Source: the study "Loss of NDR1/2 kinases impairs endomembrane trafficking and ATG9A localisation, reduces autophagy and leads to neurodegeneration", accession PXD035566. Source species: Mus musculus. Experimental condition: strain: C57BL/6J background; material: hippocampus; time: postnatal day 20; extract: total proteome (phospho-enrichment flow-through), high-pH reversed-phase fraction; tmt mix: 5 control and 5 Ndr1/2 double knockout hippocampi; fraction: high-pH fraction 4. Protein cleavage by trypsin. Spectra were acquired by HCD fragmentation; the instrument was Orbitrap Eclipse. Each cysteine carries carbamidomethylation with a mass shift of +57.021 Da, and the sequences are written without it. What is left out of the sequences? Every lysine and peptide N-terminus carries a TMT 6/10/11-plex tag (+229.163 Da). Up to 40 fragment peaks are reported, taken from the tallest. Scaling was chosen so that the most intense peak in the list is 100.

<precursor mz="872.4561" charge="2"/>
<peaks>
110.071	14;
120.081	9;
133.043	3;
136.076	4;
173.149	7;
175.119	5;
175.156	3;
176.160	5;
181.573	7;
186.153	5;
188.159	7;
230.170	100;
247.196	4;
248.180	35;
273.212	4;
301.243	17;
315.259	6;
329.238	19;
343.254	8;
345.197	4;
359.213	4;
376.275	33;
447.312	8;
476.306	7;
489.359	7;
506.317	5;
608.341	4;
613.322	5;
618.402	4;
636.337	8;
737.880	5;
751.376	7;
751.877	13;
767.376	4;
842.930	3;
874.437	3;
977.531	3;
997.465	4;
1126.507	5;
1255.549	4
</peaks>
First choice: VFCMTEEELK
Estimated probability: 0.99
Modified residues: only the fixed ones
Protein: Actin-histidine N-methyltransferase (Setd3, Q91WC0)
Position in protein: 387-396
Neutral mass: 1742.898 Da
Order not fixed by the main ion series: T5-E6
Fragment assignments:
<peaks>
110.071	14 (?);
120.081	9 (imm F);
133.043	3 (imm C(cam));
136.076	4 (?);
173.149	7 (?);
175.119	5 (?);
175.156	3 (?);
176.160	5 (?);
181.573	7 (?);
186.153	5 (?);
188.159	7 (?);
230.170	100 (intact tag);
247.196	4 (?);
248.180	35 (?);
273.212	4 (?);
301.243	17 (a1);
315.259	6 (?);
329.238	19 (b1);
343.254	8 (?);
345.197	4 (?);
359.213	4 (?);
376.275	33 (y1);
447.312	8 (?);
476.306	7 (b2);
489.359	7 (y2);
506.317	5 (?);
608.341	4 (a3);
613.322	5 (?);
618.402	4 (y3);
636.337	8 (b3);
737.880	5 (?);
751.376	7 (?);
751.877	13 (?);
767.376	4 (b4);
842.930	3 (?);
874.437	3 (?);
977.531	3 (y6);
997.465	4 (b6);
1126.507	5 (b7);
1255.549	4 (b8)
</peaks>